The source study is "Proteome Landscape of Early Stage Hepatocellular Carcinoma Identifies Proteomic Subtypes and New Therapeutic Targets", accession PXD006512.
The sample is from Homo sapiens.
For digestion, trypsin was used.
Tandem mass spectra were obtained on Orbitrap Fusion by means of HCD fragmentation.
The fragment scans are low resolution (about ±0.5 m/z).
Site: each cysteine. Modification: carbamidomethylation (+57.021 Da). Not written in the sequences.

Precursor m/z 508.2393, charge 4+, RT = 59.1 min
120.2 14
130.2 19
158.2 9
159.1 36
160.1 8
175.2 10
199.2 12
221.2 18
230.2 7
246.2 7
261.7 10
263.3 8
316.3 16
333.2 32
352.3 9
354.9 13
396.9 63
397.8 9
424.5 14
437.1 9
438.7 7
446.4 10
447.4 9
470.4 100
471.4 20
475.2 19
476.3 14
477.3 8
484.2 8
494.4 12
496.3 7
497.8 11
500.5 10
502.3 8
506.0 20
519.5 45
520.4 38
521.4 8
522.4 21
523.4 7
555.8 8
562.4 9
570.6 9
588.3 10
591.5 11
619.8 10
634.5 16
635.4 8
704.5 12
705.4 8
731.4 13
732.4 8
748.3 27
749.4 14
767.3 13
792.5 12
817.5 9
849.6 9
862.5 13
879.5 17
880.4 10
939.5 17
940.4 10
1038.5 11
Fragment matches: [(175.2, "y1 +R"), (246.2, "y2 +A"), (333.2, "y3 +S"), (519.5, "y4 +W"), (634.5, "y5 +D"), (748.3, "y6 +N"), (879.5, "y7 +M"), (619.8, "y10^2+ +M[Oxidation]VL"), (475.2, "b4"), (588.3, "b5 +I"), (792.5, "b7 +FG"), (396.9, "b7^2+"), (939.5, "b8 +M[Oxidation]"), (470.4, "b8^2+"), (1038.5, "b9 +V"), (849.6, "b14^2+"), (502.3, "y4-NH3"), (731.4, "y6-NH3"), (120.2, "imm(F)"), (159.1, "imm(W)"), (635.4, "y5 13C"), (732.4, "y6-NH3 13C"), (749.4, "y6 13C"), (880.4, "y7 13C"), (940.4, "b8 13C")]
What it could be:
1. AHEHIFGM[Oxidation]VLMNDWSAR (0.98)
Precursor error: -0.9 ppm
Cleavages seen: 12 of 16
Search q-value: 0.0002
Species: Homo sapiens